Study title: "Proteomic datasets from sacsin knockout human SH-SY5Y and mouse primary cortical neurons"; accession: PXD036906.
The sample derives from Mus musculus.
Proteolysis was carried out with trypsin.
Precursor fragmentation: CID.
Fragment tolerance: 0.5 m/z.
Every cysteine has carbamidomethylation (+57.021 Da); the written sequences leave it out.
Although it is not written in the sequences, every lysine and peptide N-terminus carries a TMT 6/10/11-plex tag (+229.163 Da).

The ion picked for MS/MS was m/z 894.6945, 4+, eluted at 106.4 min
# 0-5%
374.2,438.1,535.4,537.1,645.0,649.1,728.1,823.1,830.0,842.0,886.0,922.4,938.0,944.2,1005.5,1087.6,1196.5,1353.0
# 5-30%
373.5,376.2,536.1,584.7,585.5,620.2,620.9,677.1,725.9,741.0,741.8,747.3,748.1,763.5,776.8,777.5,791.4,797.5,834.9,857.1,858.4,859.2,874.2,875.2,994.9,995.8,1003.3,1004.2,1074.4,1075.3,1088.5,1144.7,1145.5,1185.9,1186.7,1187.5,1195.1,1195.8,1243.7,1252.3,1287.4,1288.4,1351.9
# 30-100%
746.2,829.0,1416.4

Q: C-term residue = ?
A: Lysine, K.

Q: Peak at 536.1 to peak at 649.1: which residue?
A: For a gap of 113.0, the match is leucine or isoleucine (L/I), with residue mass 113.1.

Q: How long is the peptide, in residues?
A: Peptide length = 26 residues.

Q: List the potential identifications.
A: TQDHDENVALEACEFWLTLAEQPICK, probability 99%

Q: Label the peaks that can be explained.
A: 746.2 is y(4), 747.3 is y(4) iso1, 677.1 is b(10) 2+, 1351.9 is b(21) 2+, 1144.7 is b(17) 2+, 874.2 is y(5), 620.2 is b(9) 2+, 536.1 is y(2), 1288.4 is y(9), 1003.3 is y(6), 1195.1 is b(18) 2+, 741.0 is b(11) 2+, 1074.4 is y(7), 373.5 is y(4) 2+, 776.8 is b(12) 2+, 994.9 is b(15) 2+, 584.7 is b(8) 2+, 1287.4 is b(20) 2+, 1004.2 is y(6) iso1, 875.2 is y(5) iso1, 376.2 is y(1), 1185.9 is b(18)-H2O 2+, 1075.3 is y(7) iso1, 537.1 is y(2) iso1, 649.1 is y(3)

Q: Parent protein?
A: Transportin-2 (Tnpo2, Q99LG2), residues 263 to 288.

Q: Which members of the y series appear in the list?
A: y1, y2, y3, y4, y5, y6, y7 and y9.

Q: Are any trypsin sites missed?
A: None were missed.